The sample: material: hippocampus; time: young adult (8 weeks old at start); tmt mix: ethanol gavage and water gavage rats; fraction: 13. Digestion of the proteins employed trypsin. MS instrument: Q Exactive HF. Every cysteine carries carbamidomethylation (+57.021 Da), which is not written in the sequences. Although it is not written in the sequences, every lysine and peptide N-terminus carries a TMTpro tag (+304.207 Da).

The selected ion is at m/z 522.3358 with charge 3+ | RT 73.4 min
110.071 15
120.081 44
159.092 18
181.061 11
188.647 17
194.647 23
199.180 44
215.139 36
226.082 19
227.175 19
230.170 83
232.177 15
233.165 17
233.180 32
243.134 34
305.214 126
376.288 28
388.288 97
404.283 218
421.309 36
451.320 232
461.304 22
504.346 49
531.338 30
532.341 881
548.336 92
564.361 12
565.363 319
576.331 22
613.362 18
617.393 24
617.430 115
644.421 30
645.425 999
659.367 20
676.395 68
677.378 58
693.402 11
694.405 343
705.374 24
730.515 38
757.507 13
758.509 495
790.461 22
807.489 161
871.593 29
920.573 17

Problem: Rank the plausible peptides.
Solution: VQILIENK, 85% / VQILLENK, 15%

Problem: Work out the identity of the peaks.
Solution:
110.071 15 ?
120.081 44 ?
159.092 18 ?
181.061 11 ?
188.647 17 ?
194.647 23 ?
199.180 44 int(IL-CO)
215.139 36 int(IE-CO)
226.082 19 ?
227.175 19 int(IL)
230.170 83 ?
232.177 15 ?
233.165 17 ?
233.180 32 ?
243.134 34 int(IE)
305.214 126 intact tag
376.288 28 a1
388.288 97 ?
404.283 218 b1
421.309 36 ?
451.320 232 y1
461.304 22 ?
504.346 49 a2
531.338 30 ?
532.341 881 b2
548.336 92 y2-NH3
564.361 12 ?
565.363 319 y2
576.331 22 ?
613.362 18 ?
617.393 24 ?
617.430 115 a3
644.421 30 ?
645.425 999 b3
659.367 20 ?
676.395 68 y3-H2O
677.378 58 y3-NH3
693.402 11 ?
694.405 343 y3
705.374 24 ?
730.515 38 a4
757.507 13 ?
758.509 495 b4
790.461 22 y4-NH3
807.489 161 y4
871.593 29 b5
920.573 17 y5

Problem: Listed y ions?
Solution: y1, y2, y3, y4 and y5.

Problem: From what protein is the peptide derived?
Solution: Small G protein signaling modulator 1 (Sgsm1, A0A8I6A6E1), residues 1141 to 1148; it is shared, with other genes numbering 1.

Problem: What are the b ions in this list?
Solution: b1, b2, b3, b4 and b5.